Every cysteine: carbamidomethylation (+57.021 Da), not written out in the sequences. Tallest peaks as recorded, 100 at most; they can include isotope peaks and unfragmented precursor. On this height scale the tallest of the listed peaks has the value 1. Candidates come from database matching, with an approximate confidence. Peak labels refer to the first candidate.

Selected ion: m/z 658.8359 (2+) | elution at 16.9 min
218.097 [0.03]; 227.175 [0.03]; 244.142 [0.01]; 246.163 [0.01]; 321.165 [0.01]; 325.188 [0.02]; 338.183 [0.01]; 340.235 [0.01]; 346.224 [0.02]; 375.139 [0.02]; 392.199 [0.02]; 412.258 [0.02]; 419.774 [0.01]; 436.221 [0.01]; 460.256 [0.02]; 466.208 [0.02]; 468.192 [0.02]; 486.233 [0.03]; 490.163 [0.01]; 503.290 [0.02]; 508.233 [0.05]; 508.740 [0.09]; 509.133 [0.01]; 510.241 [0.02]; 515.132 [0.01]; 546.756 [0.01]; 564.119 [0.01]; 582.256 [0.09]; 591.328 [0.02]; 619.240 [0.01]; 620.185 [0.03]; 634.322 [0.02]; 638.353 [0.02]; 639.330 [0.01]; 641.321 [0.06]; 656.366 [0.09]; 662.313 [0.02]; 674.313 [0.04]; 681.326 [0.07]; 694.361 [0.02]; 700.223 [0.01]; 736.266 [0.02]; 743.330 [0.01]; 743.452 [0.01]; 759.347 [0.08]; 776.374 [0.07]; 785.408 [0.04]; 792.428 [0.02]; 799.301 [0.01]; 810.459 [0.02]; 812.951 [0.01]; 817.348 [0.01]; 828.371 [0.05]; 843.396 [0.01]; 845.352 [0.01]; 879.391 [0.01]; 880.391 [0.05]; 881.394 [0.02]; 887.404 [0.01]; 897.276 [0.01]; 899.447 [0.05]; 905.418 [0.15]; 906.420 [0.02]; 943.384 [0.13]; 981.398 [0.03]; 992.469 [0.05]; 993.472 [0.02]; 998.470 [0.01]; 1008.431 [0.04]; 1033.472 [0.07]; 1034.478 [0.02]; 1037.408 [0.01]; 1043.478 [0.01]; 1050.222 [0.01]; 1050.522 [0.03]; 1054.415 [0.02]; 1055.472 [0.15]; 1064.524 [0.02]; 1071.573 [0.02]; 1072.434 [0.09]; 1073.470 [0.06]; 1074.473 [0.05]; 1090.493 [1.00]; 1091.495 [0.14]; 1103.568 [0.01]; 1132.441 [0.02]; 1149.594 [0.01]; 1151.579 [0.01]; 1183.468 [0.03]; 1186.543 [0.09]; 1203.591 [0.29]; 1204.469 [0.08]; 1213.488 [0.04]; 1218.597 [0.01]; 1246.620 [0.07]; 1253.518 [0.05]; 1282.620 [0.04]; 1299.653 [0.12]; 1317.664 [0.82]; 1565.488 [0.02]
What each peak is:
y4 460.256
y6 776.374
y7 905.418
y8 1033.472
y9 1090.493
y10 1203.591
b2 227.175
b4 412.258
b6 694.361
y6-NH3 759.347
y7-H2O 887.404
y8-H2O(2+) 508.233
y9-NH3 1073.470
y10-NH3 1186.543
y7 isotope 906.420
y8 isotope 1034.478
y9-NH3 isotope 1074.473
y9 isotope 1091.495
Match: IIGQEH[Oxidation]YDVAR
Conf.: 0.90
Monoisotopic mass: 1315.6521 Da
Precursor error: +3.9 ppm
Explained intensity: 40%
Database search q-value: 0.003
Order not fixed by the main ion series: D8-R11

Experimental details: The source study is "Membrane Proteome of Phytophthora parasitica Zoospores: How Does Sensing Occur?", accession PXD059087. Taxon: Phytophthora nicotianae. Recorded for this sample: material: zoospore flagella membrane fraction; time: zoospore stage; medium: V8 liquid medium, then 2% water agar for 7 days, zoospores released in water; extract: membrane-enriched (Mem-PER), SDS-PAGE gel band in-gel tryptic digest. Digestion protease: trypsin. What were the spectra measured on? timsTOF Pro.